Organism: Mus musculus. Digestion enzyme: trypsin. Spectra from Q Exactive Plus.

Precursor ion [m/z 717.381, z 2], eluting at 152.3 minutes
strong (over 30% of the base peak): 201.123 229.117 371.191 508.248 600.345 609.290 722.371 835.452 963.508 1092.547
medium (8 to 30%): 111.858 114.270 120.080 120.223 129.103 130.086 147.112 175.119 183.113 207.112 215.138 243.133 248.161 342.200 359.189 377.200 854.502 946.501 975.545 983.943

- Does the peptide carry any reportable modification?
  No, nothing to report.

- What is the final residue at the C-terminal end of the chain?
  Lysine, written K.

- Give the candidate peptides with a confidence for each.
  LDLEQLLTMETK
Probability correct: 99%
Close rivals: -

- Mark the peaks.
  m/z 229.117: b2
m/z 609.290: y5
m/z 722.371: y6
m/z 201.123: a2
m/z 963.508: y8
m/z 835.452: y7
m/z 508.248: y4
m/z 1092.547: y9
m/z 371.191: LEQ internal
m/z 342.200: b3
m/z 215.138: LT internal
m/z 129.103: y1-H2O
m/z 147.112: y1
m/z 248.161: y2
m/z 243.133: LE internal
m/z 377.200: y3
m/z 946.501: y8-NH3
m/z 359.189: y3-H2O
m/z 130.086: y1-NH3